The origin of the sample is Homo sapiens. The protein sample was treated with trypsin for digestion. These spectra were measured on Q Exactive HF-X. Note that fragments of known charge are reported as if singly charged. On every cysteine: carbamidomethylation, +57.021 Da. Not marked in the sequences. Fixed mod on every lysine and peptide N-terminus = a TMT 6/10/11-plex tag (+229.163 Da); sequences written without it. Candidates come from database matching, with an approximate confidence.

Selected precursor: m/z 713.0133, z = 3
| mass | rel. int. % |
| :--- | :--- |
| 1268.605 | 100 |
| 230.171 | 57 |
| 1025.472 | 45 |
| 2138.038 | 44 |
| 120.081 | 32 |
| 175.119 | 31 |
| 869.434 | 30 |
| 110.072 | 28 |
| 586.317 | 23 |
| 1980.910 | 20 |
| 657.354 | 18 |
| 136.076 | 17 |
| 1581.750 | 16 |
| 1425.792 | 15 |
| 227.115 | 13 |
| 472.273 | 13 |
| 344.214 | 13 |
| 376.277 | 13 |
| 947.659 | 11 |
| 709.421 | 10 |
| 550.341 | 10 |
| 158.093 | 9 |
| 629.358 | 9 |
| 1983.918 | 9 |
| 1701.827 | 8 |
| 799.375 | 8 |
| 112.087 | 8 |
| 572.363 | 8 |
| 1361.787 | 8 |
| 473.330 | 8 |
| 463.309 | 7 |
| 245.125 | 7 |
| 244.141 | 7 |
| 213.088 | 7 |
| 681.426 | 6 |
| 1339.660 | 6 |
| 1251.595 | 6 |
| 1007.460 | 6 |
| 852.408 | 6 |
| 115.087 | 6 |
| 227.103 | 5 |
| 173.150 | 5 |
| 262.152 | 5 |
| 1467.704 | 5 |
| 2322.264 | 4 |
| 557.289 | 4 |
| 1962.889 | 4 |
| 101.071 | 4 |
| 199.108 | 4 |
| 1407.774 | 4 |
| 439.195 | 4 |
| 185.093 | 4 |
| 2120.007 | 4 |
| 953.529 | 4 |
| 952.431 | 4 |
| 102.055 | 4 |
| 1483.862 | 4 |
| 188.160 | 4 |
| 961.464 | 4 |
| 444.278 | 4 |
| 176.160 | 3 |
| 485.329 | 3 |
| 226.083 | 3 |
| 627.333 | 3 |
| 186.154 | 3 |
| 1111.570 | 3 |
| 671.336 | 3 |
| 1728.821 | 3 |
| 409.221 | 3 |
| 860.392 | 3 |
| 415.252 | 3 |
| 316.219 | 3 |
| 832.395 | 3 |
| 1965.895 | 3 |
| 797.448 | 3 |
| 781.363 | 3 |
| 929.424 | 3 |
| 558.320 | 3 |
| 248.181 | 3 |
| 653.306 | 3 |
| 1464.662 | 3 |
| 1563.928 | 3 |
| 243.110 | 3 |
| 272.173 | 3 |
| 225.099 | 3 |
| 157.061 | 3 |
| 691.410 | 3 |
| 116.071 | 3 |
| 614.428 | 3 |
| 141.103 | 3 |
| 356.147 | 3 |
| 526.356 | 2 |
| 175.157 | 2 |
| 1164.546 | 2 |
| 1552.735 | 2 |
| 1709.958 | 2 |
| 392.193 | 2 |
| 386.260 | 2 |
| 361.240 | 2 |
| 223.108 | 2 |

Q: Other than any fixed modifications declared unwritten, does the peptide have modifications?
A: No.

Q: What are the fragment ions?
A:
* 175.12 = y1 +R
* 262.15 = y2 +S
* 409.22 = y3 +F
* 799.38 = y6 +ENF
* 1025.47 = y8 +PE
* 1268.61 = y10 +SR
* 344.21 = b1 +N
* 472.27 = b2 +Q
* 586.32 = b3 +N
* 657.35 = b4 +A
* 869.43 = b6 +PD
* 1467.70 = b11
* 1581.75 = b12 +N
* 1728.82 = b13 +F
* 158.09 = y1-17
* 244.14 = y2-18
* 245.13 = y2-17
* 392.19 = y3-17
* 653.31 = y5-17
* 781.36 = y6-18
* 1007.46 = y8-18
* 1164.55 = y9-17
* 852.41 = b6-17
* 316.22 = a1
* 444.28 = a2
* 558.32 = a3
* 629.36 = a4
* 185.09 = internal-PD-28
* 199.11 = internal-PE-28
* 213.09 = internal-PD
* 227.10 = internal-PE
* 243.11 = internal-QN
* 356.15 = internal-PEE
* 101.07 = Q immonium
* 102.06 = E immonium
* 112.09 = R-17 immonium
* 120.08 = F immonium
* 230.17 = tag ion

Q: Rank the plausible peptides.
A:
  NQNAPDSRPEENFFSR (prob. 99%)

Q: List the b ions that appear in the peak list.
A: b1, b2, b3, b4, b6, b11, b12 and b13.

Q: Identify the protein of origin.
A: Regulator of nonsense transcripts 2 (UPF2, Q9HAU5), residues 148 to 163.

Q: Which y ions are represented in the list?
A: y1, y2, y3, y6, y8 and y10.

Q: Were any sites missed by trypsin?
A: The peptide contains none.